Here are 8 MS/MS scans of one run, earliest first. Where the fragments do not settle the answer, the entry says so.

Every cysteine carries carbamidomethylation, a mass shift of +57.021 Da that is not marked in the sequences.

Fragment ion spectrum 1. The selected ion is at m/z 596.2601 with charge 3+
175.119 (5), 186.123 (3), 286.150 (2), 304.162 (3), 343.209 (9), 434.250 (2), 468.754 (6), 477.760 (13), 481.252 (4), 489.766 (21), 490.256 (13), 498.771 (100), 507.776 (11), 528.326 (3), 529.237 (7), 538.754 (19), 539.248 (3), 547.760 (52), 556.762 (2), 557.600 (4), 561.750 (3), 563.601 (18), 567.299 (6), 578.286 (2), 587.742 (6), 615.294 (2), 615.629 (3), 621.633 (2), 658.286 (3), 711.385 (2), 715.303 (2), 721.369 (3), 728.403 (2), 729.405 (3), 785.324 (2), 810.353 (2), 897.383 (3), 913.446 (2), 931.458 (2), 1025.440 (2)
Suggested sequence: RGPGAAGPGASGS[Phospho]GHGEER
Estimated confidence: 55%
Not ruled out: RGPGAAGPGAS[Phospho]GSGHGEER 30%
The peaks do not settle the modification site.
From protein: Alpha-2A adrenergic receptor (Adra2a, Q01338)
Fragment matches, assuming the first:
175.119 5 y_1
186.123 3 unknown
286.150 2 y_2-H2O
304.162 3 y_2
343.209 9 unknown
434.250 2 unknown
468.754 6 unknown
477.760 13 unknown
481.252 4 unknown
489.766 21 unknown
490.256 13 unknown
498.771 100 unknown
507.776 11 unknown
528.326 3 unknown
529.237 7 unknown
538.754 19 unknown
539.248 3 unknown
547.760 52 unknown
556.762 2 unknown
557.600 4 unknown
561.750 3 y_12-H3PO4(2+)
563.601 18 p-H3PO4(3+)
567.299 6 b_7
578.286 2 unknown
587.742 6 unknown
615.294 2 unknown
615.629 3 unknown
621.633 2 unknown
658.286 3 unknown
711.385 2 unknown
715.303 2 unknown
721.369 3 b_9
728.403 2 unknown
729.405 3 unknown
785.324 2 unknown
810.353 2 y_8-H3PO4
897.383 3 y_9-H3PO4
913.446 2 unknown
931.458 2 unknown
1025.440 2 y_11-H3PO4

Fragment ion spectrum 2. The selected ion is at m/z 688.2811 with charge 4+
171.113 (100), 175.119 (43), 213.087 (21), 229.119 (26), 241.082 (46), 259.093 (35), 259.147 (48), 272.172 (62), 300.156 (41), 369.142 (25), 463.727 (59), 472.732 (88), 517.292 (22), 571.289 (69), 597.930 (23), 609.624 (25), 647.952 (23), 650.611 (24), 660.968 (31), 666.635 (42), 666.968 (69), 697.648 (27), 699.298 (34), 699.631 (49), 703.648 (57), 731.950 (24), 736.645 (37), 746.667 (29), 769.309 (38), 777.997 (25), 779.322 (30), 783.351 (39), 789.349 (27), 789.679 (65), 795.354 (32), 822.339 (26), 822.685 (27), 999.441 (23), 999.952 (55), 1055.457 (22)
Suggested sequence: AVEEQGDDQDS[Phospho]EKS[Phospho]KPAGSDGERR
Estimated confidence: 75%
Not ruled out: AVEEQGDDQDS[Phospho]EKSKPAGS[Phospho]DGERR 10%
The peaks do not settle the modification site.
From protein: Heterogeneous nuclear ribonucleoprotein U-like protein 2 (Hnrnpul2, Q00PI9)
Fragment matches, assuming the first:
171.113 100 b_2
175.119 43 y_1
213.087 21 unknown
229.119 26 unknown
241.082 46 unknown
259.093 35 unknown
259.147 48 y_4(2+)
272.172 62 unknown
300.156 41 b_3
369.142 25 unknown
463.727 59 y_9-H2O(2+)
472.732 88 y_9(2+)
517.292 22 y_4
571.289 69 y_11-H3PO4(2+)
597.930 23 unknown
609.624 25 unknown
647.952 23 unknown
650.611 24 unknown
660.968 31 unknown
666.635 42 unknown
666.968 69 unknown
697.648 27 unknown
699.298 34 unknown
699.631 49 unknown
703.648 57 unknown
731.950 24 y_19(3+)
736.645 37 unknown
746.667 29 unknown
769.309 38 unknown
777.997 25 unknown
779.322 30 unknown
783.351 39 y_14-H3PO4(2+)
789.349 27 unknown
789.679 65 unknown
795.354 32 unknown
822.339 26 unknown
822.685 27 unknown
999.441 23 unknown
999.952 55 unknown
1055.457 22 unknown

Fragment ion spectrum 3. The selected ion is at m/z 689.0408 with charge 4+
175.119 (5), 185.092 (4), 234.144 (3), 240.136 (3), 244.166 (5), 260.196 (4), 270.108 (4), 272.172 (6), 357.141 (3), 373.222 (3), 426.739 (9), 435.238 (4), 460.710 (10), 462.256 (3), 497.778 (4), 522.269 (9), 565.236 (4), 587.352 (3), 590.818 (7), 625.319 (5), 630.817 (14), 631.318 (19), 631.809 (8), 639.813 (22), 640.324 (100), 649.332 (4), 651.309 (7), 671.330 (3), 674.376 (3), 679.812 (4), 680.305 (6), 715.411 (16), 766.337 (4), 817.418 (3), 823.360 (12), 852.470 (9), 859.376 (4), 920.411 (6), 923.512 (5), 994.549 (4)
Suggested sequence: VDHKDVGTEPRSDDDS[Phospho]PGDESYPR
Estimated confidence: 65%
Not ruled out: VDHKDVGTEPRS[Phospho]DDDSPGDESYPR 15%; VDHKDVGT[Phospho]EPRSDDDSPGDESYPR 5%
The peaks do not settle the modification site.
From protein: Lysosomal-trafficking regulator (Lyst, P97412)
Fragment matches, assuming the first:
175.119 5 y_1
185.092 4 unknown
234.144 3 unknown
240.136 3 unknown
244.166 5 unknown
260.196 4 unknown
270.108 4 unknown
272.172 6 y_2
357.141 3 unknown
373.222 3 unknown
426.739 9 unknown
435.238 4 y_3
460.710 10 y_8(2+)
462.256 3 unknown
497.778 4 unknown
522.269 9 y_4
565.236 4 unknown
587.352 3 unknown
590.818 7 unknown
625.319 5 unknown
630.817 14 unknown
631.318 19 unknown
631.809 8 unknown
639.813 22 unknown
640.324 100 unknown
649.332 4 unknown
651.309 7 y_5
671.330 3 unknown
674.376 3 unknown
679.812 4 unknown
680.305 6 unknown
715.411 16 unknown
766.337 4 y_6
817.418 3 unknown
823.360 12 y_7
852.470 9 unknown
859.376 4 unknown
920.411 6 y_8
923.512 5 unknown
994.549 4 unknown

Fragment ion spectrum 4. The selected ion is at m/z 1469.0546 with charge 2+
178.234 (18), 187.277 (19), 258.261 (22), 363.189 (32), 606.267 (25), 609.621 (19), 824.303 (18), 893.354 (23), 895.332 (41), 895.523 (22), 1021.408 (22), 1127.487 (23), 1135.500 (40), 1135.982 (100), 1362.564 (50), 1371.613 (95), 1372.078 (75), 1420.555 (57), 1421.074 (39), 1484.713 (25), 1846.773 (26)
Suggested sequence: S[Phospho]GDETPGS[Phospho]EAPGDKAVEEQGDDQDSEK
Estimated confidence: 25%
Not ruled out: SGDET[Phospho]PGS[Phospho]EAPGDKAVEEQGDDQDSEK 15%; S[Phospho]GDET[Phospho]PGSEAPGDKAVEEQGDDQDSEK 15%
The peaks do not settle the modification site.
Fragment matches, assuming the first:
178.234 18 unknown
187.277 19 unknown
258.261 22 unknown
363.189 32 y_3
606.267 25 y_5
609.621 19 unknown
824.303 18 unknown
893.354 23 y_8
895.332 41 unknown
895.523 22 unknown
1021.408 22 y_9
1127.487 23 unknown
1135.500 40 y_22-H3PO4(2+)
1135.982 100 unknown
1362.564 50 unknown
1371.613 95 unknown
1372.078 75 unknown
1420.555 57 unknown
1421.074 39 unknown
1484.713 25 unknown
1846.773 26 y_17

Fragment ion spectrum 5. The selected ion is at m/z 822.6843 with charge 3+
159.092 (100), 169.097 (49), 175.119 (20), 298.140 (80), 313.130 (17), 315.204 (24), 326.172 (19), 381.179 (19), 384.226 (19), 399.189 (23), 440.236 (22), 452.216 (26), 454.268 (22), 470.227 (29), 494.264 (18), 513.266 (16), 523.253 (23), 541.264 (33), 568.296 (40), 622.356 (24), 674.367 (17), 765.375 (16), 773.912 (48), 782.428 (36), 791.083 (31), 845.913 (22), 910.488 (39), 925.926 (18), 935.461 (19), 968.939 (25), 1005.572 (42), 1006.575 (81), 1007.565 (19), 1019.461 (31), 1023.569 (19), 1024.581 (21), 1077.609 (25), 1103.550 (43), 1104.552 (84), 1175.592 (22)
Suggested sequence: GSWTSCSSGS[Phospho]HDNIQTIQHQR
Estimated confidence: 30%
Not ruled out: GSWTSCS[Phospho]SGSHDNIQTIQHQR 20%; GSWTSCSS[Phospho]GSHDNIQTIQHQR 20%; GSWTS[Phospho]CSSGSHDNIQTIQHQR 20%
The peaks do not settle the modification site.
From protein: Rap guanine nucleotide exchange factor 2 (Rapgef2, Q8CHG7)
Fragment matches, assuming the first:
159.092 100 immonium W
169.097 49 unknown
175.119 20 y_1
298.140 80 unknown
313.130 17 b_3-H2O
315.204 24 unknown
326.172 19 unknown
381.179 19 unknown
384.226 19 unknown
399.189 23 unknown
440.236 22 y_3
452.216 26 unknown
454.268 22 unknown
470.227 29 unknown
494.264 18 unknown
513.266 16 unknown
523.253 23 unknown
541.264 33 unknown
568.296 40 y_4
622.356 24 unknown
674.367 17 unknown
765.375 16 unknown
773.912 48 unknown
782.428 36 y_6
791.083 31 unknown
845.913 22 unknown
910.488 39 y_7
925.926 18 unknown
935.461 19 unknown
968.939 25 y_17-H3PO4(2+)
1005.572 42 unknown
1006.575 81 unknown
1007.565 19 unknown
1019.461 31 y_18-H3PO4(2+)
1023.569 19 y_8
1024.581 21 y_8+i
1077.609 25 unknown
1103.550 43 unknown
1104.552 84 unknown
1175.592 22 unknown

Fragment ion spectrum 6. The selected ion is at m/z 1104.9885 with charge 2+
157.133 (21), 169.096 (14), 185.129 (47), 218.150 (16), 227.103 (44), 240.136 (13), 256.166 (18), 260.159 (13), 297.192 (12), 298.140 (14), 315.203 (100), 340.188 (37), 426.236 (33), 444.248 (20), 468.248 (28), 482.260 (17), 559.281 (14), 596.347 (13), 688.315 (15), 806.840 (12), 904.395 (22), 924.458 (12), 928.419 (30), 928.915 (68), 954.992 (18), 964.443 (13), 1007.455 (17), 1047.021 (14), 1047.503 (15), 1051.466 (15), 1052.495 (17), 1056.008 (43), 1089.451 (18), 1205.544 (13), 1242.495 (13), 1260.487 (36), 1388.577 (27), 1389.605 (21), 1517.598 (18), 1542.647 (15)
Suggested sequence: IAAPELQKGDS[Phospho]DSEEDEPAK
Estimated confidence: 95%
Calculated mass: 2207.9471 Da
Intensity explained: 60%
Bond coverage: 8 of 19
From protein: Papillary Renal Cell carcinoma (Translocation-associated) (Prcc, Q9EQC8)
Fragment matches:
157.133 21 a_2
169.096 14 internal-AP
185.129 47 b_2
218.150 16 y_2
227.103 44 internal-PE
240.136 13 internal-AAP
256.166 18 b_3
260.159 13 unknown
297.192 12 y_3-H2O
298.140 14 internal-APE
315.203 100 y_3
340.188 37 internal-PEL
426.236 33 y_4-H2O
444.248 20 y_4
468.248 28 internal-PELQ
482.260 17 b_5
559.281 14 unknown
596.347 13 unknown
688.315 15 y_6
806.840 12 unknown
904.395 22 y_8
924.458 12 unknown
928.419 30 y_17-H3PO4(2+)
928.915 68 unknown
954.992 18 unknown
964.443 13 unknown
1007.455 17 unknown
1047.021 14 unknown
1047.503 15 unknown
1051.466 15 unknown
1052.495 17 unknown
1056.008 43 unknown
1089.451 18 unknown
1205.544 13 unknown
1242.495 13 unknown
1260.487 36 y_12-H3PO4
1388.577 27 y_13-H3PO4
1389.605 21 unknown
1517.598 18 unknown
1542.647 15 unknown

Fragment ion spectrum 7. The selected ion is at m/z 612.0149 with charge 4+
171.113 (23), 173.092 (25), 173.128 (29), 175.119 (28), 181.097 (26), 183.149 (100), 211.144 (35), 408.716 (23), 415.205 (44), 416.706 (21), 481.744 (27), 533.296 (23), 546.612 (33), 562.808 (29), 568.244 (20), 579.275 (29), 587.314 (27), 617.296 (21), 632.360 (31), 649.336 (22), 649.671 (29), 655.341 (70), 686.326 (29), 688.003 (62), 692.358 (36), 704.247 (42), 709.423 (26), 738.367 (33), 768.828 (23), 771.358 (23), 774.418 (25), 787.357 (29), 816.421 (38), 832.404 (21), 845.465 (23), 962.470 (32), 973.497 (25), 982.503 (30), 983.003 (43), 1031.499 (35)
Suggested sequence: YHCENPASCRS[Phospho]PTLSTDTLR
Estimated confidence: 40%
Not ruled out: YHCENPASCRSPT[Phospho]LSTDTLR 10%; YHCENPAS[Phospho]CRSPTLSTDTLR 5%
The peaks do not settle the modification site.
Fragment matches, assuming the first:
171.113 23 unknown
173.092 25 unknown
173.128 29 unknown
175.119 28 y_1
181.097 26 unknown
183.149 100 unknown
211.144 35 unknown
408.716 23 unknown
415.205 44 unknown
416.706 21 unknown
481.744 27 unknown
533.296 23 unknown
546.612 33 unknown
562.808 29 unknown
568.244 20 unknown
579.275 29 unknown
587.314 27 y_5-H2O
617.296 21 unknown
632.360 31 unknown
649.336 22 unknown
649.671 29 unknown
655.341 70 unknown
686.326 29 unknown
688.003 62 unknown
692.358 36 y_6
704.247 42 b_5
709.423 26 unknown
738.367 33 y_13-H3PO4(2+)
768.828 23 unknown
771.358 23 unknown
774.418 25 unknown
787.357 29 y_13(2+)
816.421 38 unknown
832.404 21 unknown
845.465 23 unknown
962.470 32 unknown
973.497 25 unknown
982.503 30 unknown
983.003 43 unknown
1031.499 35 unknown

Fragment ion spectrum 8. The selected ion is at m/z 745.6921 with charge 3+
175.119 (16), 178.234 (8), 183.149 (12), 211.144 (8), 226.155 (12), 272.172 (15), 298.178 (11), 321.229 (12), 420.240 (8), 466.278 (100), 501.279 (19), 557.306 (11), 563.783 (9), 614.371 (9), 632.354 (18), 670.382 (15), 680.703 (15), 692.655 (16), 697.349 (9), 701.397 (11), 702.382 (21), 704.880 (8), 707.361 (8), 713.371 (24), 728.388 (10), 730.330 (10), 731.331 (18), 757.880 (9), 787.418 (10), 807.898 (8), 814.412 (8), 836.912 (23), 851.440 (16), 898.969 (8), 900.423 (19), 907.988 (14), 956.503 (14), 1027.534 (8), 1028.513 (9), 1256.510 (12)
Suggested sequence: KPLSVSPSTDGLRS[Phospho]PS[Phospho]PPPR
Estimated confidence: 50%
Not ruled out: KPLSVS[Phospho]PSTDGLRSPS[Phospho]PPPR 10%; KPLS[Phospho]VSPSTDGLRSPS[Phospho]PPPR 10%; KPLSVSPS[Phospho]TDGLRSPS[Phospho]PPPR 10%
The peaks do not settle the modification site.
Fragment matches, assuming the first:
175.119 16 y_1
178.234 8 unknown
183.149 12 unknown
211.144 8 unknown
226.155 12 b_2
272.172 15 y_2
298.178 11 b_6-NH3(2+)
321.229 12 b_3-H2O
420.240 8 unknown
466.278 100 y_4
501.279 19 unknown
557.306 11 unknown
563.783 9 unknown
614.371 9 unknown
632.354 18 y_6-H3PO4
670.382 15 unknown
680.703 15 unknown
692.655 16 unknown
697.349 9 unknown
701.397 11 unknown
702.382 21 unknown
704.880 8 unknown
707.361 8 unknown
713.371 24 unknown
728.388 10 unknown
730.330 10 y_6
731.331 18 unknown
757.880 9 unknown
787.418 10 unknown
807.898 8 unknown
814.412 8 unknown
836.912 23 unknown
851.440 16 unknown
898.969 8 unknown
900.423 19 unknown
907.988 14 unknown
956.503 14 unknown
1027.534 8 unknown
1028.513 9 unknown
1256.510 12 unknown

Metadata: organism=Mus musculus. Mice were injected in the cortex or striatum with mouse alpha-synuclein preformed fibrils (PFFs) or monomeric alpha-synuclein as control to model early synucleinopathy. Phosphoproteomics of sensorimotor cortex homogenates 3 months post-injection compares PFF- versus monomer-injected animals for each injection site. Conditions of this sample: strain: C57; material: sensorimotor cortex homogenate; treatment: monomeric alpha-synuclein (control); time: 3 months post-injection; extract: phosphopeptide enrichment (PolyMAC). The digestion used trypsin. Fragmentation was carried out by HCD, with Orbitrap Fusion Lumos as the instrument.